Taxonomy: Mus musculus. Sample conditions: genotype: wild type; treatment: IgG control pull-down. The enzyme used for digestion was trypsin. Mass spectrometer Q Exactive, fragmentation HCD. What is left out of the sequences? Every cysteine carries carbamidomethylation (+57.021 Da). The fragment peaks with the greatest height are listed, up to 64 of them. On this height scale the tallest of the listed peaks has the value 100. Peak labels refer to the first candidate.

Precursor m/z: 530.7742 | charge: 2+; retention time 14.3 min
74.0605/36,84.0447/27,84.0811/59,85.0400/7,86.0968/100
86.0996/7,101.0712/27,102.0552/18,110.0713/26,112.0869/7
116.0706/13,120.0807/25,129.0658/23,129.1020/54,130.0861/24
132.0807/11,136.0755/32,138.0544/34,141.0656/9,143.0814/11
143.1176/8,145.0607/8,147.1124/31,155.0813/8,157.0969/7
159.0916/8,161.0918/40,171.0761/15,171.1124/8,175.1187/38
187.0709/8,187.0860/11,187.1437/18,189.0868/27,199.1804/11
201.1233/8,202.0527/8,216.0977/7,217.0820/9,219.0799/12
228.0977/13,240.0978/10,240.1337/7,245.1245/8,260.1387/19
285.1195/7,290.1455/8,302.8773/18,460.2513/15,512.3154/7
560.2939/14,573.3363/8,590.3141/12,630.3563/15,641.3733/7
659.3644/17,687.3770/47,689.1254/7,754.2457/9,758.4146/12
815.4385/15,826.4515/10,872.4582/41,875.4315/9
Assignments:
  175.1187 y_1 +R
  460.2513 y_4 +GS(fo)L
  573.3363 y_5 +L
  630.3563 y_6 +G
  687.3770 y_7 +G
  758.4146 y_8 +A
  815.4385 y_9 +G
  872.4582 y_10 +G
  189.0868 b_2 +TS
  171.0761 b_2-H2O
  228.0977 b_3-H2O
  285.1195 b_4-H2O
  74.0605 a_1
  161.0918 a_2
  86.0968 imm L/I
  112.0869 imm R-NH3
Suggested sequence: TSGGAGGLGS(fo)LR
Estimated confidence: 0.85
Monoisotopic mass: 1059.5309 Da
Cleavages seen: 8 of 11
From protein: Desmin (Des, P31001)
Observed mass: 1059.534 Da